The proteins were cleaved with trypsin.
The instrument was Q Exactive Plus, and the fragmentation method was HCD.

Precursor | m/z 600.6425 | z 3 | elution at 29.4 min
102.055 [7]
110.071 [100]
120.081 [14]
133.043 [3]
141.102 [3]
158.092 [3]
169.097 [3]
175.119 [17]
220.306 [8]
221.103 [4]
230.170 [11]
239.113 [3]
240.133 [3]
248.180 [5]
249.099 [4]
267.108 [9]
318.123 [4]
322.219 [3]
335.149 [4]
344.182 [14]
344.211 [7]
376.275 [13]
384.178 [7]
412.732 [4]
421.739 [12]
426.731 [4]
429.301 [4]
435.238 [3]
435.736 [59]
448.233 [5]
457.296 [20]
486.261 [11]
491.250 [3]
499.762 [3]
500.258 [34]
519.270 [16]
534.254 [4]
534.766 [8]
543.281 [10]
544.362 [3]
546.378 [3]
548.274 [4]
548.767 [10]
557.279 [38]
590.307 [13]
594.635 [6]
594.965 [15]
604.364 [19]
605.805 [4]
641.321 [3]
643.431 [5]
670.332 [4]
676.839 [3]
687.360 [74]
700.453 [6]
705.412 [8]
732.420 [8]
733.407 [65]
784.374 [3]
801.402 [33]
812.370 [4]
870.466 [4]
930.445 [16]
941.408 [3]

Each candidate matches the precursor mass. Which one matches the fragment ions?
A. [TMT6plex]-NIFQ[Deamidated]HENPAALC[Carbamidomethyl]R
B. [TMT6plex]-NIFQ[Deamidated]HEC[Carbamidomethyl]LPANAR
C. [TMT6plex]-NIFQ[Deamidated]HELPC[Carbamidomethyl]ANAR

The answer is A. The b and y ion matches total 21 for A, 11 for B and 11 for C.

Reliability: 0.99
What each peak is: [(110.07, "imm H"), (687.36, "y6"), (733.41, "b4"), (435.74, "b5++"), (557.28, "b7++"), (500.26, "b6++"), (801.40, "y7"), (457.30, "b2"), (604.36, "b3"), (175.12, "y1"), (930.45, "y8"), (519.27, "y4"), (594.97, "prec-NH3+++"), (344.18, "y6++"), (120.08, "imm F"), (590.31, "y5"), (230.17, "cleaved tag"), (548.77, "b7-NH3++"), (267.11, "int(Q[Deamidated]H)"), (705.41, "a4"), (102.06, "imm E"), (344.21, "b1"), (594.64, "prec-H2O+++"), (448.23, "y3"), (870.47, "b5"), (605.81, "b8++"), (534.25, "y9++"), (335.15, "y2"), (429.30, "a2"), (548.27, "b7-H2O++"), (318.12, "y2-NH3"), (426.73, "b5-H2O++"), (670.33, "y6-NH3"), (676.84, "b10++"), (158.09, "y1-NH3"), (240.13, "int(PAA)"), (784.37, "y7-NH3"), (641.32, "b9++"), (239.11, "int(Q[Deamidated]H-CO)"), (133.04, "imm C(cam)"), (491.25, "b6-H2O++"), (141.10, "int(PA-CO)"), (169.10, "int(PA)")]